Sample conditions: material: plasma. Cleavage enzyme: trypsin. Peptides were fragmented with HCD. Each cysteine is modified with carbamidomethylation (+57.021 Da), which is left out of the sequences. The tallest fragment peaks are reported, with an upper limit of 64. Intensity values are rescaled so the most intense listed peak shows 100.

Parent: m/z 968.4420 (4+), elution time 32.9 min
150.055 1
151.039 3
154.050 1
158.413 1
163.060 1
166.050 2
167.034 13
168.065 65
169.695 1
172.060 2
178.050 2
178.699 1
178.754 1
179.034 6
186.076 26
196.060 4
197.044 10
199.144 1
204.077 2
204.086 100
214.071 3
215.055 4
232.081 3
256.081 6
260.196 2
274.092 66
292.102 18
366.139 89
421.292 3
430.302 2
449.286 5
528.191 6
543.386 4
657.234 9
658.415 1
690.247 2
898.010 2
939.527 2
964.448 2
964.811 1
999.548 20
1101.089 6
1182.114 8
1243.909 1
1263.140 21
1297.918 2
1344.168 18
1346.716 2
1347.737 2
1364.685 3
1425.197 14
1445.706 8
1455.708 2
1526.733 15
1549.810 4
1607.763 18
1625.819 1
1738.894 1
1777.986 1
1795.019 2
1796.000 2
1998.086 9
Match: VVLHPN(+2075.73)YSQVDIGLIK, probability 90%
Modifications: an N-glycan of composition HexNAc4Hex6NeuAc1 on N6
Theoretical neutral mass: 3869.7338 Da
Error: +1.3 ppm
Matched intensity: 76%
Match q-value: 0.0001
Peaks accounted for:
168.065,oxonium HexNAc-2H2O
186.076,oxonium HexNAc-H2O
199.144,b(2)
204.086,oxonium HexNAc
260.196,y(2)
274.092,oxonium NeuAc-H2O
292.102,oxonium NeuAc
366.139,oxonium HexHexNAc
421.292,a(4)
430.302,y(4)
449.286,b(4)
528.191,oxonium Hex2HexNAc
543.386,y(5)
657.234,oxonium HexHexNAcNeuAc
658.415,y(6)
898.010,Y0++
999.548,Y1++
1101.089,Y2++
1182.114,Y3++
1263.140,Y4++
1344.168,Y5++
1795.019,Y0
1998.086,Y1